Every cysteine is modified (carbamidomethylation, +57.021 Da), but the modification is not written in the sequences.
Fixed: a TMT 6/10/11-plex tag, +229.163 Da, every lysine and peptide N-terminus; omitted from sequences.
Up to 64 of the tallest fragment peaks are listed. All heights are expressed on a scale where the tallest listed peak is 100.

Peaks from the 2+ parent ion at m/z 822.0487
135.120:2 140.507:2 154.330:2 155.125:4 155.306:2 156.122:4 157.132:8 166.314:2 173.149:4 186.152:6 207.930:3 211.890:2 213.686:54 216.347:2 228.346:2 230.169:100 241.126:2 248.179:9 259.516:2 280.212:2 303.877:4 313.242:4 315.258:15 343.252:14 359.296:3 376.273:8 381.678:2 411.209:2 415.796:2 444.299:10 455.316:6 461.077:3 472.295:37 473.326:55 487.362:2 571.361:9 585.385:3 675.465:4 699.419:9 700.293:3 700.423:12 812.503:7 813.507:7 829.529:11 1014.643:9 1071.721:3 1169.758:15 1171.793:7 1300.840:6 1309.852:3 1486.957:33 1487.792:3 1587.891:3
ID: LEQVIKPK at M+1
Confidence: 55%
Could also be: LEVQIKPK at M+1 (45%)
The order of two neighbouring residues is in doubt.
Labelled peaks (best match):
376.273  y1
473.326  y2
343.252  b1
472.295  b2
699.419  b4
812.503  b5
1169.758  b6
585.385  b6++
455.316  y2-H2O
315.258  a1
444.299  a2
230.169  cleaved tag
700.423  b4 iso1
813.507  b5 iso1

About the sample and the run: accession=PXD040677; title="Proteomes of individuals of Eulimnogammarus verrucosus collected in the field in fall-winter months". Recorded for this sample: organism: Eulimnogammarus verrucosus; material: whole body; setting: lake littoral, field collected. Digestion: trypsin. Instrument of acquisition: Q Exactive HF. The software merged each recognised isotope cluster into one peak at charge 1.